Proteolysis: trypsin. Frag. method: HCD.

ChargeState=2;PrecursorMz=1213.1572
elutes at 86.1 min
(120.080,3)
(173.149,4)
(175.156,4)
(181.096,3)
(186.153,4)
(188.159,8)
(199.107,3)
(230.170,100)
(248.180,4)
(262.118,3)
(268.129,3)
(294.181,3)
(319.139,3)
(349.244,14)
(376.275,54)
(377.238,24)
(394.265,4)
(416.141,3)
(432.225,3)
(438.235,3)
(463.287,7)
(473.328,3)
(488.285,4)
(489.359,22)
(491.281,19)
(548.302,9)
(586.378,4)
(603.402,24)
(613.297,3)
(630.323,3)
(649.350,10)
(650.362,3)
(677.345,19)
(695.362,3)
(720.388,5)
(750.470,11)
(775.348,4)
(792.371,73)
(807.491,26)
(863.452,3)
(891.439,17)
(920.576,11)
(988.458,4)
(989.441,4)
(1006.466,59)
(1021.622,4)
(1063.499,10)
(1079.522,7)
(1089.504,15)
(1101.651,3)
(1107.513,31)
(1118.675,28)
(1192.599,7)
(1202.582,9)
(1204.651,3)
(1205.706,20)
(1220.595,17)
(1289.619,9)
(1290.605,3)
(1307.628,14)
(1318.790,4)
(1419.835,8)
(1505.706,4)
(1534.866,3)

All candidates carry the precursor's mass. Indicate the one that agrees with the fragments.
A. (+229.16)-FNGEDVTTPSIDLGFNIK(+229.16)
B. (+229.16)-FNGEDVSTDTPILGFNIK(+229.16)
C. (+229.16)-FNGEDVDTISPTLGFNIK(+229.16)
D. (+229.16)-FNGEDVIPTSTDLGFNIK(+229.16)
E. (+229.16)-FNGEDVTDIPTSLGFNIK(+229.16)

Answer C: (+229.16)-FNGEDVDTISPTLGFNIK(+229.16). Matched b and y fragment ions: 14 for A, 15 for B, 22 for C, 14 for D and 18 for E.

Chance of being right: 0.99
Peak annotations:
* 376.28 = y1
* 489.36 = y2
* 603.40 = y3
* 750.47 = y4
* 807.49 = y5
* 920.58 = y6
* 1021.62 = y7
* 1118.68 = y8
* 1205.71 = y9
* 1318.79 = y10
* 1419.84 = y11
* 1534.87 = y12
* 377.24 = b1
* 491.28 = b2
* 548.30 = b3
* 677.35 = b4
* 792.37 = b5
* 891.44 = b6
* 1006.47 = b7
* 1107.51 = b8
* 1220.60 = b9
* 1307.63 = b10
* 586.38 = y3-NH3
* 1101.65 = y8-NH3
* 775.35 = b5-NH3
* 988.46 = b7-H2O
* 989.44 = b7-NH3
* 1089.50 = b8-H2O
* 1202.58 = b9-H2O
* 1289.62 = b10-H2O
* 1290.61 = b10-NH3
* 349.24 = a1
* 463.29 = a2
* 649.35 = a4
* 1079.52 = a8
* 1192.60 = a9
* 181.10 = int(PT-H2O)
* 199.11 = int(PT)
* 262.12 = int(FN)
* 319.14 = int(GFN)
* 416.14 = int(NGED)
* 432.23 = int(LGFN)
* 630.32 = int(PTLGFN)
* 120.08 = Imm-F
* 230.17 = intact tag